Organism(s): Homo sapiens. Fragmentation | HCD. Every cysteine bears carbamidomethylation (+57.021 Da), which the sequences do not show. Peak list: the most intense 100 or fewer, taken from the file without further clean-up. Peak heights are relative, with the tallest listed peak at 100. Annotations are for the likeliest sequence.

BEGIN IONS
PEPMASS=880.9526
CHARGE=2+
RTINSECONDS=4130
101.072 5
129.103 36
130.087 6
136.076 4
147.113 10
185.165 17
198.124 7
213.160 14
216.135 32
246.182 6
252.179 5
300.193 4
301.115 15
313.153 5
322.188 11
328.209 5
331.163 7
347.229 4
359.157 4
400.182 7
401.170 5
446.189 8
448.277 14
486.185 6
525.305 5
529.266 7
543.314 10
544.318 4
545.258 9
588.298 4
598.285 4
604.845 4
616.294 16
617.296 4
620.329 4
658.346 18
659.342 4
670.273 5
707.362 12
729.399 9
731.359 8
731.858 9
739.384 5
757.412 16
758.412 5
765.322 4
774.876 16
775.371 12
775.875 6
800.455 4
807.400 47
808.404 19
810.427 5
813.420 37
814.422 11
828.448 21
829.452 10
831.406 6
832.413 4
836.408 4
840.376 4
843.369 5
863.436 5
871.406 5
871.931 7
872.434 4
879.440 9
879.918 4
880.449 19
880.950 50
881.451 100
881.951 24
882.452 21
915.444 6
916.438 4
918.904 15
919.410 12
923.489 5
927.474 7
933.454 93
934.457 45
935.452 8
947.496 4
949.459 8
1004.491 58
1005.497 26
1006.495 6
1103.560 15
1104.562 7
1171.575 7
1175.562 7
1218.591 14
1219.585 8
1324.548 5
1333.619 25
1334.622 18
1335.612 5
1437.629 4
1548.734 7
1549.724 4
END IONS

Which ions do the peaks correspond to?
y1-H2O = 129.103, y1-NH3 = 130.087, y1 = 147.113, a2 = 185.165, internal SK-H2O = 198.124, b2 = 213.160, internal SK = 216.135, y2 = 246.182, b3 = 300.193, internal SKD-H2O = 313.153, internal SKD = 331.163, y3 = 347.229, internal KDD = 359.157, internal DDVA = 401.170, internal SKDD = 446.189, y4 = 448.277, internal PESGD = 486.185, b5-H2O = 525.305, b5 = 543.314, b5 isotope = 544.318, y6 = 620.329, b6 = 658.346, y7 = 707.362, y14(2+) = 731.359, y14(2+) isotope = 731.858, b7 = 757.412, b7 isotope = 758.412, y15(2+) = 774.876, y15(2+) isotope = 775.371, y15(2+) 2nd isotope = 775.875, a8 = 800.455, b8 = 828.448, b8 isotope = 829.452, y8 = 836.408, precursor(2+) = 880.950, precursor(2+) isotope = 881.451, precursor(2+) 2nd isotope = 881.951, precursor(2+) 3rd isotope = 882.452, y9-H2O = 915.444, y9 = 933.454, y9 isotope = 934.457, y10 = 1004.491, y10 isotope = 1005.497, y10 2nd isotope = 1006.495, y11 = 1103.560, y11 isotope = 1104.562, y12 = 1218.591, y12 isotope = 1219.585, y13 = 1333.619, y13 isotope = 1334.622, y15 = 1548.734

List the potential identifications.
VLSKDDVAPESGDTTVK
Match probability: 0.99

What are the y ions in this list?
y1, y2, y3, y4, y6, y7, y8, y9, y10, y11, y12, y13, y14 and y15.

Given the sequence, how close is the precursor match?
The theoretical value, m/z 880.9493, yields a relative error of +3.8 ppm.